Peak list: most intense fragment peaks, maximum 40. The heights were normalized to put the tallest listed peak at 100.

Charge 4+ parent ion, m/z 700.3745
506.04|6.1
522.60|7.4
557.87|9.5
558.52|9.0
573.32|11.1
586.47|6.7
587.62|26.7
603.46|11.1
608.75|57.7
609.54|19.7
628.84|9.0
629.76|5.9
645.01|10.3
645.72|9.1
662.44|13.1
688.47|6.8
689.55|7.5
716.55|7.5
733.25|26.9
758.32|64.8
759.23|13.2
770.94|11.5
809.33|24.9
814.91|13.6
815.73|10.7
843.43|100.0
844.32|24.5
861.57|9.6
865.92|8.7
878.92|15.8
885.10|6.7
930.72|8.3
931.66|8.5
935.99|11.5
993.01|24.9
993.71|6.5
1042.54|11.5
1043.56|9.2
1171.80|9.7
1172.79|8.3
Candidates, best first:
#1 FGGIDILVNNAGLLLDPVHHNLEEAK | confident, 99%
Modifications: none; Elemental formula: C126H200N34O38; Calculated mass: 2797.4763 Da; Precursor error: -2.6 ppm; Explained intensity: 54%; Bond coverage: 11 of 25; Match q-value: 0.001; Order not shown by the fragments: F1-G2, G3-I6, P17-K26
Ions assigned: y15^2 843.43; y13^2 758.32; y10^2 587.62; y18^2 993.01; y16^2 or y25-H2O^3 878.92; y14^2 814.91; y18^3 662.44; y19^2 1042.54; y17^2 935.99; b6 603.46; y11^2 645.01; b12 1171.80; y24^3 865.92; b12 13C 1172.79; b7 716.55; b10^2 522.60; a7 688.47; y13^3 506.04

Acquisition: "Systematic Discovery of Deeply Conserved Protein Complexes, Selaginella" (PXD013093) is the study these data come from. Sample organism: Selaginella moellendorffii. Experimental condition: run type: fraction series; material: green tissue; extract: native protein extract, size exclusion chromatography; fraction: SEC fraction 26. Enzyme used for proteolysis: trypsin. Mass spectrometer used: Orbitrap Fusion Lumos. The fragment scans are low resolution (about ±0.5 m/z).